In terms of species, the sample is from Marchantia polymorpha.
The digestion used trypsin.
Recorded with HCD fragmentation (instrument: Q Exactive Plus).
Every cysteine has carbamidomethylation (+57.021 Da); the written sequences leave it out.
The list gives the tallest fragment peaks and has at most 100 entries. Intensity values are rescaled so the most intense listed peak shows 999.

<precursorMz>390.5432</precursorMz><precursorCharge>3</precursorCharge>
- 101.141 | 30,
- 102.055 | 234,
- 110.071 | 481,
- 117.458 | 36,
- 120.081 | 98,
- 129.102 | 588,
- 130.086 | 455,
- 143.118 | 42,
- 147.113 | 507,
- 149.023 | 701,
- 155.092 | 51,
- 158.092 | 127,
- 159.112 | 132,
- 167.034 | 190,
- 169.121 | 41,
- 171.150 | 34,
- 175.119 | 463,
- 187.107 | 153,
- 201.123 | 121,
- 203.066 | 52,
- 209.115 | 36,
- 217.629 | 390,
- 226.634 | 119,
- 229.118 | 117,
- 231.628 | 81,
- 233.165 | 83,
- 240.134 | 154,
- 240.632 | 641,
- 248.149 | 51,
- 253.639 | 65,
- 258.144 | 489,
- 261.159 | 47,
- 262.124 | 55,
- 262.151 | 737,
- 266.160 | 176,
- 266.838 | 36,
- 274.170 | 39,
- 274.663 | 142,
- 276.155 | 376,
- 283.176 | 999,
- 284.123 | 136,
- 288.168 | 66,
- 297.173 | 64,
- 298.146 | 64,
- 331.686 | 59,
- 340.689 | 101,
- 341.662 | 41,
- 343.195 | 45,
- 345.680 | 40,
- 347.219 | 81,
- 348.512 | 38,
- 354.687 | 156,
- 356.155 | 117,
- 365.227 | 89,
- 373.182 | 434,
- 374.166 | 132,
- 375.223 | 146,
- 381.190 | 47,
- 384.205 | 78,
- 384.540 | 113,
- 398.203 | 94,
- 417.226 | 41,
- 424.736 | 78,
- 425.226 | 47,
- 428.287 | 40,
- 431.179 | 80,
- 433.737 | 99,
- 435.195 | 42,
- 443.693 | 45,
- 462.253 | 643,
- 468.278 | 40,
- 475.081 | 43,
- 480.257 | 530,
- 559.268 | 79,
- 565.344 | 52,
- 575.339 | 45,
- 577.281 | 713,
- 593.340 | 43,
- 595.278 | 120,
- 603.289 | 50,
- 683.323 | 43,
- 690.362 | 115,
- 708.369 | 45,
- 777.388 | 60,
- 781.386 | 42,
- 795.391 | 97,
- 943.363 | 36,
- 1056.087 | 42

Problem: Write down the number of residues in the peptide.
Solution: 10 residues long.

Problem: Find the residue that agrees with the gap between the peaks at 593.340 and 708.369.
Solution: The interval measures 115.029 and matches aspartate (D), residue mass 115.027.

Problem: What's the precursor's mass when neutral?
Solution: 1168.608 Da, where the mass equals 3 times (m/z − 1.00728).

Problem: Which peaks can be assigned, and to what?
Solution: 577.281 -> y5, 462.253 -> y4, 240.632 -> b4(2+), 129.102 -> y1-H2O, 480.257 -> b4, 147.113 -> y1, 258.144 -> y2-H2O, 110.071 -> imm H, 130.086 -> y1-NH3, 276.155 -> y2, 102.055 -> imm E, 266.160 -> b2, 354.687 -> b6(2+), 187.107 -> internal-SV, 375.223 -> y3, 159.112 -> internal-SV-CO, 201.123 -> internal-DI-CO, 229.118 -> internal-DI, 690.362 -> y6, 384.540 -> parent-H2O(3+), 795.391 -> b7, 398.203 -> b7(2+), 365.227 -> b3, 347.219 -> b3-H2O, 231.628 -> y4(2+), 431.179 -> internal-DIDS, 559.268 -> y5-H2O, 288.168 -> b5-H2O(2+), 297.173 -> b5(2+), 777.388 -> b7-H2O, 203.066 -> internal-DS, 565.344 -> a5, 248.149 -> b2-H2O, 343.195 -> internal-KVD, 708.369 -> b6, 593.340 -> b5

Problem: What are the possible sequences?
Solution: HKVDIDSVEK - confident, 99%